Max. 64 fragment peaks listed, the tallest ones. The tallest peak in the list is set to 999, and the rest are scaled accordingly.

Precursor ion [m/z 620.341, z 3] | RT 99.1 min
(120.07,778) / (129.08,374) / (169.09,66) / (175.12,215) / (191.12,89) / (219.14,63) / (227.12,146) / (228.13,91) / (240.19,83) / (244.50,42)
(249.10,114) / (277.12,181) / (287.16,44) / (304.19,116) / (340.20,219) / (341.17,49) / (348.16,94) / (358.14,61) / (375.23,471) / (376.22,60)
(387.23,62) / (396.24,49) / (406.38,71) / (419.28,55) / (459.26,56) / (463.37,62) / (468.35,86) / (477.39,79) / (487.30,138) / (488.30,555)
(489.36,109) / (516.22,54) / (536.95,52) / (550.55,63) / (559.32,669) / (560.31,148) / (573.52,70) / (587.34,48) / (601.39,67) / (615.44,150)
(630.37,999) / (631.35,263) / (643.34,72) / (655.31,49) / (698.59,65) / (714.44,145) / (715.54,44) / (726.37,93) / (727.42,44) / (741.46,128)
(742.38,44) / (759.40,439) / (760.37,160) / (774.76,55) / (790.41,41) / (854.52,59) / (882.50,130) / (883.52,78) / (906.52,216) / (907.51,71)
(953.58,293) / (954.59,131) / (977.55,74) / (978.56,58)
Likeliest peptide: VKPELFPAAFEAALAER
Conf.: very high
Next best: none
Modifications: none
Calculated mass: 1857.9989 Da
Intensity explained: 70%
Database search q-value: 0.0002
Stretches of unproven order: V1-F6
Ions assigned:
(120.07,778) <immonium F> / (129.08,374) <?> / (169.09,66) <?> / (175.12,215) <y1> / (191.12,89) <?> / (219.14,63) <?> / (227.12,146) <?> / (228.13,91) <?> / (240.19,83) <?> / (244.50,42) <?>
(249.10,114) <?> / (277.12,181) <?> / (287.16,44) <y2-NH3> / (304.19,116) <y2> / (340.20,219) <?> / (341.17,49) <?> / (348.16,94) <?> / (358.14,61) <y3-NH3> / (375.23,471) <y3> / (376.22,60) <y3 M+1>
(387.23,62) <?> / (396.24,49) <?> / (406.38,71) <b7(2+)> / (419.28,55) <?> / (459.26,56) <?> / (463.37,62) <?> / (468.35,86) <b9-H2O(2+)> / (477.39,79) <b9(2+)> / (487.30,138) <?> / (488.30,555) <y4>
(489.36,109) <?> / (516.22,54) <?> / (536.95,52) <?> / (550.55,63) <?> / (559.32,669) <y5> / (560.31,148) <y5 M+1> / (573.52,70) <y11(2+)> / (587.34,48) <?> / (601.39,67) <?> / (615.44,150) <b11(2+)>
(630.37,999) <y6> / (631.35,263) <y6 M+1> / (643.34,72) <?> / (655.31,49) <?> / (698.59,65) <?> / (714.44,145) <b6> / (715.54,44) <b6 M+1> / (726.37,93) <?> / (727.42,44) <?> / (741.46,128) <y7-H2O>
(742.38,44) <?> / (759.40,439) <y7> / (760.37,160) <y7 M+1> / (774.76,55) <?> / (790.41,41) <?> / (854.52,59) <?> / (882.50,130) <b8> / (883.52,78) <b8 M+1> / (906.52,216) <y8> / (907.51,71) <y8 M+1>
(953.58,293) <b9> / (954.59,131) <b9 M+1> / (977.55,74) <y9> / (978.56,58) <y9 M+1>

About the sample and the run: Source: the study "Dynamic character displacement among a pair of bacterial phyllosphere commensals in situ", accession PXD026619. Species listed for the study: Rhizobium sp. Leaf68 and Sphingomonas sp. Leaf257. Digestion was done with trypsin. Tandem mass spectra were obtained on Orbitrap Fusion by means of HCD fragmentation. Fragment m/z values are accurate only to about 0.5.